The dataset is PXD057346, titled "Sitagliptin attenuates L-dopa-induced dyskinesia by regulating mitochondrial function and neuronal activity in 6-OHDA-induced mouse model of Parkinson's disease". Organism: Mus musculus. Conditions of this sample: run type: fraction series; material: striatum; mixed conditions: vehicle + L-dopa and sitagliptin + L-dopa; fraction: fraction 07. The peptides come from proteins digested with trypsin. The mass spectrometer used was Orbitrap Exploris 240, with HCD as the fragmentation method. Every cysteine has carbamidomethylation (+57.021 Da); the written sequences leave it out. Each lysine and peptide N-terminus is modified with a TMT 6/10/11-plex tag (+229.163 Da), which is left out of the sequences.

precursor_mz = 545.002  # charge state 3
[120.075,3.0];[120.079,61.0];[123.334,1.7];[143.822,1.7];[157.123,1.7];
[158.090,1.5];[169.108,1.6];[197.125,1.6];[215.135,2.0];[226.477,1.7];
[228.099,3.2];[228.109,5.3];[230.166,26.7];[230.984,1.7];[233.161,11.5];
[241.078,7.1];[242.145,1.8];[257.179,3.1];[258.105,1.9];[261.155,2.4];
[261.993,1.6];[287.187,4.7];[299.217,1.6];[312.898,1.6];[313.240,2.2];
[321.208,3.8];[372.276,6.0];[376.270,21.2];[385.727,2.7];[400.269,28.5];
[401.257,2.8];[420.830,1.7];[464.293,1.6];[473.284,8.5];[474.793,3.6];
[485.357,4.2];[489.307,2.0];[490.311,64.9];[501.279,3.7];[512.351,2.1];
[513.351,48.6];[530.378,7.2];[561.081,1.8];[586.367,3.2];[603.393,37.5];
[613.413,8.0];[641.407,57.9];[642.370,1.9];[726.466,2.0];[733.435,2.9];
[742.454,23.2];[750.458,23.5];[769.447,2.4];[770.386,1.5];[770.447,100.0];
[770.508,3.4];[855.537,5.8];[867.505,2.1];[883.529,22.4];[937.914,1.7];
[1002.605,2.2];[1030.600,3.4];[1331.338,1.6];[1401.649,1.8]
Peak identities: 376.270 is y1, 490.311 is y2, 603.393 is y3, 750.458 is y4, 287.187 is b1, 400.269 is b2, 513.351 is b3, 641.407 is b4, 770.447 is b5, 883.529 is b6, 1030.600 is b7, 473.284 is y2-NH3, 586.367 is y3-NH3, 733.435 is y4-NH3, 372.276 is a2, 485.357 is a3, 613.413 is a4, 742.454 is a5, 855.537 is a6, 1002.605 is a7, 233.161 is int LF-CO, 242.145 is int LQ, 258.105 is int QE, 261.155 is int LF, 120.079 is imm(F), 230.166 is whole tag
Proposed sequence: GILQELFLNK 99%
Formula: C71[13C]8H131N15[15N]2O19 | Calculated mass: 1632.0016 Da | Intensity explained: 86% | Source protein: Serine/threonine-protein phosphatase 1 regulatory subunit 10 (Ppp1r10, Q80W00) | Residues: 492-501 | Protein's organism: Mus musculus | Order taken from the database: none